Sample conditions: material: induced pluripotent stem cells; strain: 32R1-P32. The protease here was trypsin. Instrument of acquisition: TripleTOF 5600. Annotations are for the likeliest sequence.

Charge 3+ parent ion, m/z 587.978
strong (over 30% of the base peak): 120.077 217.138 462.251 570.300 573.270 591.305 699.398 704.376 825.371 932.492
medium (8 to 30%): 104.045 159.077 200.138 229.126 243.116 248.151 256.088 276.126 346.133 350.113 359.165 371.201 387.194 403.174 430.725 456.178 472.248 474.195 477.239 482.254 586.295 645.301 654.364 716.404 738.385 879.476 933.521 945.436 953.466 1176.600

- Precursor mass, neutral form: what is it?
  1760.912 Da [(m/z − 1.00728) × 3].

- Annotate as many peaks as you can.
  y4 462.251
y5 +E 591.305
y6 +L 704.376
y8 +DI 932.492
y10 +LM 1176.600
b3 +NIM 359.165
b4 +I 472.248
b5 +N 586.295
b6 +L 699.398
b8 +MD 945.436
a2 200.138
int. NLMD 474.195

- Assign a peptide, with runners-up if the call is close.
  NIMINLMDILEVDTK
P(correct): 0.99

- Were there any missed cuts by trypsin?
  Zero.

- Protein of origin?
  Delta(24)-sterol reductase (DHCR24, Q15392), residues 113 to 127.

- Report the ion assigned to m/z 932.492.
  At m/z 932.492 the ion is y8, which denotes the last 8 residues (DILEVDTK), charge 1+.